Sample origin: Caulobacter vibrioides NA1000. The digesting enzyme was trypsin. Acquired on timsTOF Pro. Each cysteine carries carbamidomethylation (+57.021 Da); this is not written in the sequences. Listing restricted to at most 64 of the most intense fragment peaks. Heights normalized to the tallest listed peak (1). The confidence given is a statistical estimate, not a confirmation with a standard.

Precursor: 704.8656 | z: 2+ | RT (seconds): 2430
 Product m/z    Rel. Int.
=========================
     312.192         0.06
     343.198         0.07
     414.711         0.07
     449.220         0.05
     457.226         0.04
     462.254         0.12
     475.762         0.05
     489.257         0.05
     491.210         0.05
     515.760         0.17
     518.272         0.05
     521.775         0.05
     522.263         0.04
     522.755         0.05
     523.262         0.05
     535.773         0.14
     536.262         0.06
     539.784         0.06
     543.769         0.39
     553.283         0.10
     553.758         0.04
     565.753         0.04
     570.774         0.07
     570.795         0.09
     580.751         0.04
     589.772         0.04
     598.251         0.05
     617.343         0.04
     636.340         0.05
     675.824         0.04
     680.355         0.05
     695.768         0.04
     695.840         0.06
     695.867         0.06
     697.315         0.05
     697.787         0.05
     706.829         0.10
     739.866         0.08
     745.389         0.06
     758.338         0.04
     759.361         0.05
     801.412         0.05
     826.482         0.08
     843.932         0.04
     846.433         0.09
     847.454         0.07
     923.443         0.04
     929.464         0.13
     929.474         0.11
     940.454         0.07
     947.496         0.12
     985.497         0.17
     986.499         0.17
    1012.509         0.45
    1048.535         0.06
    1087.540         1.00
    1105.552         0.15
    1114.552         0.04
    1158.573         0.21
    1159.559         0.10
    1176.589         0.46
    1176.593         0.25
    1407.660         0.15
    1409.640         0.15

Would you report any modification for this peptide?
No, none to report.

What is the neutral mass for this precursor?
1407.717 Da. Working: subtract the proton mass 1.00728 from the m/z, then multiply by 2.

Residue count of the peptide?
14 residues in total.

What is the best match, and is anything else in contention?
TPITAFNTTTGAIT (confidence 99%)

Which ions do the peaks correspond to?
b11-H2O = 1087.540, b12 = 1176.589, b12-H2O = 1158.573, b11 = 1105.552, y5 = 462.254, b9 = 947.496, b9-H2O = 929.474, b12-NH3 = 1159.559, b8 = 846.433, y4-H2O = 343.198, b10 = 1048.535, b7 = 745.389, prec-H2O++ = 695.867, b3 = 312.192

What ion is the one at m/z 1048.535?
That peak, m/z 1048.535, is b10: the first 10 residues (TPITAFNTTT), charge 1+.

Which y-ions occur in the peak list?
y5.

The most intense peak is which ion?
What appears at m/z 1087.540 is b11-H2O, namely the first 11 residues (TPITAFNTTTG), charge 1+ after loss of water.

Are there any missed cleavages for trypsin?
Count: 0.